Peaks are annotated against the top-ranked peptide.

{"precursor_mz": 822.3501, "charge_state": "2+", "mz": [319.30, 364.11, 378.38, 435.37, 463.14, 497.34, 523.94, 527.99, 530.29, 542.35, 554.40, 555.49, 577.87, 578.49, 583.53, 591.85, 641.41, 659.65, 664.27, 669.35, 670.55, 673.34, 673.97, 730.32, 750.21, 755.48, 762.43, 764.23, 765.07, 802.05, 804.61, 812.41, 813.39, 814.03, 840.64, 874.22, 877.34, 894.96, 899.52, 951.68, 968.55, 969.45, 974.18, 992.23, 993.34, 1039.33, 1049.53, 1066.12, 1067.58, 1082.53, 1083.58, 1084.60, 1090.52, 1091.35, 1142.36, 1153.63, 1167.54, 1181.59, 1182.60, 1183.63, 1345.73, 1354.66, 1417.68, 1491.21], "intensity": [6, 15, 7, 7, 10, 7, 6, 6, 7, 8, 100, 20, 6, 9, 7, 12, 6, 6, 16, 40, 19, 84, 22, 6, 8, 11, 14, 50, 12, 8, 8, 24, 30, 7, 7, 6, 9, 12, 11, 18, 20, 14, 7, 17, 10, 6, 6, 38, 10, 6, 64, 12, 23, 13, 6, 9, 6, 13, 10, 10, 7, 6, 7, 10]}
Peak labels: 497.34 [y4] | 554.40 [y5] | 669.35 [y6] | 899.52 [y8] | 1066.12 [y9] | 1181.59 [y10] | 364.11 [b3] | 463.14 [b4] | 578.49 [b5] | 1090.52 [b9] | 968.55 [y9-H3PO4] | 1083.58 [y10-H3PO4] | 542.35 [y10-H3PO4^2] | 1345.73 [y12-H3PO4] | 673.34 [y12-H3PO4^2] | 762.43 [b7-H3PO4] | 877.34 [b8-H3PO4] | 992.23 [b9-H3PO4] | 435.37 [a4] | 813.39 [precursor-H2O^2] | 555.49 [y5 13C] | 670.55 [y6 13C] | 969.45 [y9-H3PO4 13C] | 993.34 [b9-H3PO4 13C] | 1084.60 [y10-H3PO4 13C] | 1091.35 [b9 13C]
Proposed sequence: SLYVDS[Phospho]DDDGPPRK
Chance of being right: 99%
Modifications: phosphorylation on S6 | Formula: C66H103N18O29P | Mass error: -1.2 ppm | Cleavages seen: 7 of 13 | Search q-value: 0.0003

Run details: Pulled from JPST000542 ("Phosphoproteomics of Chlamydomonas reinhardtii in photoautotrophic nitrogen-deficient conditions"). Sample conditions: organism: Chlamydomonas reinhardtii; material: cells; genotype: tar1-1 mutant; medium: photoautotrophic, nitrogen-deficient, air with 5% CO2. Proteolysis was carried out with trypsin. Recorded on LTQ Orbitrap. MS2 resolution: low (0.5 m/z tolerance).